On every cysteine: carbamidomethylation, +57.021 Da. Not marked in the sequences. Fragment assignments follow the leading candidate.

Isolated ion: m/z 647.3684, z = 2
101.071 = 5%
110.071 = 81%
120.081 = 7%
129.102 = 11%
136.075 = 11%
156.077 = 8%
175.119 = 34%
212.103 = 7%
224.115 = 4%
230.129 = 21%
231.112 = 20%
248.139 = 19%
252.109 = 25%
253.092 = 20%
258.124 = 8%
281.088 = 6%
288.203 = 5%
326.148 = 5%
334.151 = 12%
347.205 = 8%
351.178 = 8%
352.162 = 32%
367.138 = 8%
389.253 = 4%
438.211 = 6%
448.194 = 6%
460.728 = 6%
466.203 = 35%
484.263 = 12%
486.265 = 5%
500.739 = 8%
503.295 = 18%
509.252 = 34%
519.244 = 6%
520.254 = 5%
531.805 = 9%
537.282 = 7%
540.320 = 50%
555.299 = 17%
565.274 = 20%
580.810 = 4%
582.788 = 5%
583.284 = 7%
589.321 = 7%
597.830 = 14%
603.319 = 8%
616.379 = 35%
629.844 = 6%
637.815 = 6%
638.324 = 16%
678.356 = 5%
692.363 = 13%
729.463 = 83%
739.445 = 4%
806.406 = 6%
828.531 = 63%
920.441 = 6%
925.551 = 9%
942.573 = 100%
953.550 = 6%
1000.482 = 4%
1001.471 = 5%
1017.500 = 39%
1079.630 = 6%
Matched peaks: 175.119: y1, 288.203: y2, 389.253: y3, 503.295: y4, 616.379: y5, 729.463: y6, 828.531: y7, 942.573: y8, 1079.630: y9, 540.320: y9 2+, 597.830: y10 2+, 352.162: b3, 466.203: b4, 565.274: b5, 678.356: b6, 486.265: y4-NH3, 925.551: y8-NH3, 531.805: y9-NH3 2+, 589.321: y10-NH3 2+, 334.151: b3-H2O, 448.194: b4-H2O, 438.211: a4, 537.282: a5, 224.115: internal HN-CO, 252.109: internal HN, 253.092: internal DH, 351.178: internal HNV, 367.138: internal DHN, 110.071: H immonium
Sequence: VDHNVLLNTLR [firm]
Mods: none; Chemical formula: C56H96N18O17; Calculated mass: 1292.7201 Da; Share of listed intensity explained: 66%; Bond coverage: 10 of 10; From protein: Mediator of replication checkpoint protein 1 (MRC1, P25588); Protein positions: 467-477; Organism: Saccharomyces cerevisiae

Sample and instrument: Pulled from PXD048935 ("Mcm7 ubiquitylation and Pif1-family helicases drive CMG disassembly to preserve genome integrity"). Biological source: Saccharomyces cerevisiae. Conditions of this sample: strain: W303 background; material: cell extract immunoprecipitate; time: mid S-phase; extract: IgG immunoprecipitation, gel lane cut into 40 slices. Protease: trypsin. The spectra were recorded on Orbitrap Exploris 480.